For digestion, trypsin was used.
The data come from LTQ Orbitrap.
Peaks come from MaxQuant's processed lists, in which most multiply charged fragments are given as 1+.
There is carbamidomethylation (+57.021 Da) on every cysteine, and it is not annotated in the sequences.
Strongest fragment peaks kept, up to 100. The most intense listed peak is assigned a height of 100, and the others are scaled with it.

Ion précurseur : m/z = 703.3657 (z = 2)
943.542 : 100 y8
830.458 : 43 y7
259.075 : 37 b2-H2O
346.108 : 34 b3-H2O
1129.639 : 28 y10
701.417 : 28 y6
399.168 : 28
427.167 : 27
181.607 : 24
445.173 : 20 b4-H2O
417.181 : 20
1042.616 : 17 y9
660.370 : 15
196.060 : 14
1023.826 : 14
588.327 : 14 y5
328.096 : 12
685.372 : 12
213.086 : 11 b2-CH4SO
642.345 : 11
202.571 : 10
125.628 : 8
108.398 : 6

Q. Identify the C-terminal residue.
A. K, lysine.

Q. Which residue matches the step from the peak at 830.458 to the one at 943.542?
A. Taking the difference yields 113.084, in agreement with leucine or isoleucine (L/I), residue mass 113.084.

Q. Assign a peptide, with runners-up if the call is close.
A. {"EM(+15.99)SVLELNDLVK": "99%"}

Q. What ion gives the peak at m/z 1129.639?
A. The signal at m/z 1129.639 corresponds to y10, namely the last 10 residues (SVLELNDLVK), charge 1+.